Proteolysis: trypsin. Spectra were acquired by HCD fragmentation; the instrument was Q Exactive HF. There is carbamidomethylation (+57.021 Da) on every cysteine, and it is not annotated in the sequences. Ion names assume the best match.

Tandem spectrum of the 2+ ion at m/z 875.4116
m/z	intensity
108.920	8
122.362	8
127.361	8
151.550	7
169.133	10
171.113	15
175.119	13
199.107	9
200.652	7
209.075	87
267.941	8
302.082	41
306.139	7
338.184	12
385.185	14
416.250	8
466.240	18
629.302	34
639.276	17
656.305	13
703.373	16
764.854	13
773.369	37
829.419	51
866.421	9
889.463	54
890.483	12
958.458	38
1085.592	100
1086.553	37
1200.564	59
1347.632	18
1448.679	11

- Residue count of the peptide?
  Number of residues: 14.

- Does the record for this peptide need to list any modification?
  No reportable modification.

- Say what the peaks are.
  175.119 y1+; 338.184 y2+; 466.240 y3+; 629.302 y4+; 829.419 y6+; 958.458 y7+; 1200.564 y9+; 1347.632 y10+; 1448.679 y11+; 773.369 y12++; 764.854 y12-NH3++; 385.185 b4-H2O+; 171.113 internal PT-CO; 199.107 internal PT

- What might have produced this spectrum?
  FGPTFNQESLYQYR
Assignment confidence: secure
Other possibilities: none found

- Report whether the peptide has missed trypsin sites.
  None present.

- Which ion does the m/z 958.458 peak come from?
  At m/z 958.458: y7+, corresponding to the last 7 residues (ESLYQYR), charge 1+.

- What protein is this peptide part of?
  histidine kinase (BSQ49_09400, A0A3S6QQQ2, Liquorilactobacillus hordei), residues 67 to 80.

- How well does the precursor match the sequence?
  Calc. m/z 875.4152, error -4.1 ppm.